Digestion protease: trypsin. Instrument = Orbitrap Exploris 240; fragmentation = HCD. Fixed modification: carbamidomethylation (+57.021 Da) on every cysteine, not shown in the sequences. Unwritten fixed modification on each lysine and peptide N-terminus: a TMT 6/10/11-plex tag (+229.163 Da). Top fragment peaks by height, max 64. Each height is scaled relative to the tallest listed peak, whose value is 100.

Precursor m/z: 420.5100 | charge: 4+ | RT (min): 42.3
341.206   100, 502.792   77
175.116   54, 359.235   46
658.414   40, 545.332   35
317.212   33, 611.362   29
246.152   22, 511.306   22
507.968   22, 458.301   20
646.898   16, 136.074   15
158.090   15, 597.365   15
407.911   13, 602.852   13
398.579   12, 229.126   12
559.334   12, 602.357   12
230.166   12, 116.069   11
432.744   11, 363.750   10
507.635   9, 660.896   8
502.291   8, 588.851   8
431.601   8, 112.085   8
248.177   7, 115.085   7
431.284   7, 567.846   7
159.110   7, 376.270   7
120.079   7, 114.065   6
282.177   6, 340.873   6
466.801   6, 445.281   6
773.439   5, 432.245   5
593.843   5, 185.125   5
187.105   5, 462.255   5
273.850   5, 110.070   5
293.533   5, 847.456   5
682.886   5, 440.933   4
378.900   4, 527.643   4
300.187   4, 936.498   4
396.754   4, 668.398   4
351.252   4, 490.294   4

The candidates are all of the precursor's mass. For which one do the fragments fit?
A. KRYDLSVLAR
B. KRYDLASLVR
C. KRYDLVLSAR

KRYDLSVLAR, candidate A. The matched b and y ions number 16 for A, 11 for B and 10 for C.

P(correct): 99%
Identified fragments: 112.085 (immonium R-NH3), 136.074 (immonium Y), 158.090 (y1-NH3), 159.110 (internal SV-CO), 175.116 (y1), 185.125 (internal LA), 187.105 (internal SV), 229.126 (y2-NH3), 230.166 (cleaved tag), 246.152 (y2), 282.177 (internal LSV-H2O), 300.187 (internal LSV), 341.206 (b4^3), 359.235 (y3), 363.750 (b2-NH3^2), 378.900 (b5^3), 407.911 (b6^3), 440.933 (b7^3), 445.281 (b3-NH3^2), 458.301 (y4), 502.792 (b4-NH3^2), 511.306 (b4^2), 545.332 (y5), 559.334 (b5-NH3^2), 567.846 (b5^2), 602.357 (b6-H2O^2), 602.852 (b6-NH3^2), 611.362 (b6^2), 658.414 (y6), 660.896 (b7^2), 773.439 (y7), 936.498 (y8)